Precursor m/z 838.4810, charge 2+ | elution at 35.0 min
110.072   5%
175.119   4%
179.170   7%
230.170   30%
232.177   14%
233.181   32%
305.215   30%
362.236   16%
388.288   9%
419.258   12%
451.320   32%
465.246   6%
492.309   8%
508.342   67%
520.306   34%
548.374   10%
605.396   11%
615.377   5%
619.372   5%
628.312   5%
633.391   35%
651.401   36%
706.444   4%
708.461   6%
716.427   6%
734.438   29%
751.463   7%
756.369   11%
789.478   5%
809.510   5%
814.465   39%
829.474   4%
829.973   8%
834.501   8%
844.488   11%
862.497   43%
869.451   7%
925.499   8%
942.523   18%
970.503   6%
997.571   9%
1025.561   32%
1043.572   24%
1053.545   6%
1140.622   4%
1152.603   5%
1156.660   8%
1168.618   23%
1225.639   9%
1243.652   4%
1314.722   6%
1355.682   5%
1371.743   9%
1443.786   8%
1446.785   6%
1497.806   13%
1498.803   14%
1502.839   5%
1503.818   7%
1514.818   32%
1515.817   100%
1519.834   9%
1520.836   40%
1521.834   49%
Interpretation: (tmtpro)-GGTLTQYE(me)GK(tmtpro)
Conf.: 90%
Next best: n/a
PTMs: a TMTpro tag on the N-terminus, methylation on E8 and a TMTpro tag on K10
Precursor error: +2.2 ppm
Backbone bonds with an ion: 9 of 9
Protein's organism: Homo sapiens
Precursor neutral mass: 1674.947 Da
Order taken from the database: none
Peaks accounted for: {"y(2)": 508.342, "b(6)": 862.497, "y(4)": 814.465, "y(3)": 651.401, "b(4)": 633.391, "b(3)": 520.306, "b(7)": 1025.561, "y(1)": 451.320, "tag ion": 305.215, "b(5)": 734.438, "y(6)": 1043.572, "b(8)": 1168.618, "y(5)": 942.523, "b(1)": 362.236, "b(2)": 419.258, "a(4)": 605.396, "b(6)-H2O": 844.488, "b(9)": 1225.639, "a(7)": 997.571, "p-NH3++": 829.973, "y(5)-NH3": 925.499, "a(3)": 492.309, "a(6)": 834.501, "y(7)": 1156.660, "y(9)": 1314.722, "b(5)-H2O": 716.427, "b(4)-H2O": 615.377, "a(5)": 706.444, "a(8)": 1140.622, "p-H2O++": 829.474}

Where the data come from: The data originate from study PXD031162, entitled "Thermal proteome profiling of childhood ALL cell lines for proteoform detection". Organism(s): Homo sapiens. The sample: material: cells; health: childhood B cell precursor acute lymphoblastic leukemia; extract: soluble protein after heat treatment; fraction: 56. Proteins were subjected to digestion with trypsin. Fragmentation was carried out by HCD, with Q Exactive HF as the instrument.